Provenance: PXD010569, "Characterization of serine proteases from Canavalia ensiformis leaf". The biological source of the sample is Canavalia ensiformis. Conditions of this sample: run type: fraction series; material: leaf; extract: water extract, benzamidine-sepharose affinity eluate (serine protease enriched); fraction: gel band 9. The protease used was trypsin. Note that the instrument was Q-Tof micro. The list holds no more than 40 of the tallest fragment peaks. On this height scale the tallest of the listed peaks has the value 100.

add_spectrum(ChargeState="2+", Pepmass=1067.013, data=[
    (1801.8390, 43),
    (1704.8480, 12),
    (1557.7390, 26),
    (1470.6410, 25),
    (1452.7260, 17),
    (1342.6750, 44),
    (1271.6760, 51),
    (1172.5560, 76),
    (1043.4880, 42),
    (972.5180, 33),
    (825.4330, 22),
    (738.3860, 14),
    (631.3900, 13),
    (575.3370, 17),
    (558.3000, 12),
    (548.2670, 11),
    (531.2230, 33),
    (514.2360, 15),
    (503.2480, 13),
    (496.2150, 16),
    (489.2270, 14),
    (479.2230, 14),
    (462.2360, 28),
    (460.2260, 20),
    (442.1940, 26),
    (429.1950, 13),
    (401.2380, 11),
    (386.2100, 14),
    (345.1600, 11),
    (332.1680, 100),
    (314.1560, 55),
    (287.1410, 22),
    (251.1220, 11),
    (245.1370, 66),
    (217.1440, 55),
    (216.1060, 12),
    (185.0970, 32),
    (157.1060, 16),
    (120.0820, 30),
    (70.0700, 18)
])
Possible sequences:
1. SPFPFSQAVEAFSYLETGR (99%)
Molecular formula: C99H141N23O30
Calculated mass: 2132.0215 Da
Share of listed intensity explained: 64%
Cleavages seen: 13 of 18
Protein match: Enoyl reductase (ER) domain-containing protein (VNO77_20119, A0AAN9LP24)
Position in protein: 288-306
Measured neutral mass: 2132.011 Da
Order not fixed by the main ion series: S1-P2, S6-Q7, E16-R19
Ion assignments:
  120.08 immonium F
  185.10 b(2)
  287.14 internal-SQA
  314.16 b(3)-18
  332.17 b(3)
  386.21 internal-SQAV
  460.23 internal-PFSQ
  462.24 y(4)
  558.30 y(5)-17
  575.34 y(5)
  738.39 y(6)
  825.43 y(7)
  972.52 y(8)
  1043.49 y(9)
  1172.56 y(10)
  1271.68 y(11)
  1342.68 y(12)
  1452.73 y(13)-18
  1557.74 y(14)
  1704.85 y(15)
  1801.84 y(16)